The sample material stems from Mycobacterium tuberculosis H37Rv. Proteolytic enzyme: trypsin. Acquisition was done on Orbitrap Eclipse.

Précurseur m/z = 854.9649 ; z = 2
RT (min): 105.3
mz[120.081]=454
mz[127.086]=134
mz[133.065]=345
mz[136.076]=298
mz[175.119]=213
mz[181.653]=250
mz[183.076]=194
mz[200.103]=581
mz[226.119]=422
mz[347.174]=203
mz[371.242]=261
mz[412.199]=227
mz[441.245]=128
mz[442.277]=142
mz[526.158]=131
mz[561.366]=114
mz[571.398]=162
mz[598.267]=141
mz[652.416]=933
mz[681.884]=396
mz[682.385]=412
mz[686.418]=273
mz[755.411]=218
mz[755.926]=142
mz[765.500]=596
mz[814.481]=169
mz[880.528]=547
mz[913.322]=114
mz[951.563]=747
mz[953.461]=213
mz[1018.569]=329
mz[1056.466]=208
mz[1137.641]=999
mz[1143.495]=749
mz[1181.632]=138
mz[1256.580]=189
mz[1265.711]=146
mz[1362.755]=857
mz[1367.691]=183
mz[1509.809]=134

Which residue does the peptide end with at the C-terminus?
Arginine [R].

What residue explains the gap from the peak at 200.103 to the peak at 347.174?
Measured gap 147.071 versus residue mass 147.068: a match to phenylalanine (F).

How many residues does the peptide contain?
The peptide is 15 residues long.

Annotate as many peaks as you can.
175.119: y1
371.242: y3
442.277: y4
652.416: y6
765.500: y7
880.528: y8
951.563: y9
1137.641: y10
1265.711: y11
1362.755: y12
681.884: y12++
1509.809: y13
755.411: y13++
200.103: b2
347.174: b3
183.076: b2-NH3
226.119: PQ internal
412.199: PQW internal
598.267: PQWAD internal
120.081: F immonium
682.385: y12++ iso1

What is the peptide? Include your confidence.
AQFPQWADLPIAPVR
Match confidence: 0.99
Other possibilities: -

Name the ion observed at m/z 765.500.
m/z 765.500 is assigned as y7, that is, the last 7 residues (LPIAPVR), charge 1+.